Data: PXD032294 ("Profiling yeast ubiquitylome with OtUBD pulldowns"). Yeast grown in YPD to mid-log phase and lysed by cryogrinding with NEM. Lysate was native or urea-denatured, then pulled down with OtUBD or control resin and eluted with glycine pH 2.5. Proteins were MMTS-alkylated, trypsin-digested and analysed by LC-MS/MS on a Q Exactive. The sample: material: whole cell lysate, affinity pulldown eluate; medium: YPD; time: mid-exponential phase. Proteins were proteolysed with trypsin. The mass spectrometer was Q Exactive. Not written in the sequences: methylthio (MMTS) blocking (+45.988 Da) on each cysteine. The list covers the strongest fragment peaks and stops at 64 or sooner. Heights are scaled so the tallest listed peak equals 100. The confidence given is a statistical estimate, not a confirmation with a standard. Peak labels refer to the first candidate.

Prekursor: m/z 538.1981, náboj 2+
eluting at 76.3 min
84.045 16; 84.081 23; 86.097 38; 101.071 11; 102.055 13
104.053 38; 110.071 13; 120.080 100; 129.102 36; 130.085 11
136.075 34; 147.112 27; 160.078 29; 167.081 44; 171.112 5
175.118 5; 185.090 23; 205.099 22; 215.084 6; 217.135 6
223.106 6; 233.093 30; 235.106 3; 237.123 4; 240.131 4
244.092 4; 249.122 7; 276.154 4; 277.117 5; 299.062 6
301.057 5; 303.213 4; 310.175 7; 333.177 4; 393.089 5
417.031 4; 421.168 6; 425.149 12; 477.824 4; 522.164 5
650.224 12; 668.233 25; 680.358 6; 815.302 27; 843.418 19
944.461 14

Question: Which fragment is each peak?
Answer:
m/z 147.11: y1
m/z 276.15: y2
m/z 425.15: y3
m/z 668.23: y5
m/z 815.30: y6
m/z 129.10: y1-H2O
m/z 130.09: y1-NH3
m/z 522.16: y4-NH3
m/z 650.22: y5-H2O
m/z 102.06: a1
m/z 233.09: a2
m/z 244.09: EN internal
m/z 249.12: FE-CO internal
m/z 277.12: FE internal
m/z 393.09: ENC internal
m/z 84.05: immonium E-H2O
m/z 84.08: immonium K-NH3
m/z 104.05: immonium M
m/z 120.08: immonium F

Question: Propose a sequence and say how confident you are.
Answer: EMFENCEK - secure

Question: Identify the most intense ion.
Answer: The ion immonium F accounts for m/z 120.080: the immonium ion of phenylalanine.

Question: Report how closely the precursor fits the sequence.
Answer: Calculated m/z 538.1983 implies an error of -0.4 ppm.